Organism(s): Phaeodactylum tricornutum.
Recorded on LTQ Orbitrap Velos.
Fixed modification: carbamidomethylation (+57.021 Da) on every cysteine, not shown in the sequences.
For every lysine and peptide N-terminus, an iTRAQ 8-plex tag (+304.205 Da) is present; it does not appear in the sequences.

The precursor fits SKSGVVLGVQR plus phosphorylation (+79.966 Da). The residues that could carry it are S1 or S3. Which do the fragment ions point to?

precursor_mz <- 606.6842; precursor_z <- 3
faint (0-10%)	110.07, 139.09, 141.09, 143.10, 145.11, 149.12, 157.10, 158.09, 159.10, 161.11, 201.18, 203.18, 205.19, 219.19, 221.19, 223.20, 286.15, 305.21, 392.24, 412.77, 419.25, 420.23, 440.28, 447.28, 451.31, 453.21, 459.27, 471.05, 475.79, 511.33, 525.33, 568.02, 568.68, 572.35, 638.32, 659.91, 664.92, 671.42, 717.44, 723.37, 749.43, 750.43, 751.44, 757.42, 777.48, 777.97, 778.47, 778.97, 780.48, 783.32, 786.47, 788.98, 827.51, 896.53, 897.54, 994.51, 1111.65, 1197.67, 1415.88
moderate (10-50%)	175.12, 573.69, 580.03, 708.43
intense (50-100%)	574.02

Fits S3, not S1: b1 at 392.24, b2++ at 412.77 and y9 at 994.51. The position is S3, as in SKS(ph)GVVLGVQR.

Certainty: 99%
Assignments: 157.10: GV internal, 158.09: y1-NH3, 175.12: y1, 286.15: y2-NH3, 305.21: whole tag, 392.24: b1, 412.77: b2++, 447.28: b3-H3PO4++, 459.27: y4, 475.79: b4-H3PO4++, 525.33: b5-H3PO4++, 572.35: y5, 574.02: precursor-H3PO4+++, 659.91: b8-H3PO4++, 664.92: y10-H3PO4++, 671.42: y6, 749.43: b9-H2O++, 827.51: y8, 896.53: y9-H3PO4, 897.54: y9-H3PO4 isotope, 994.51: y9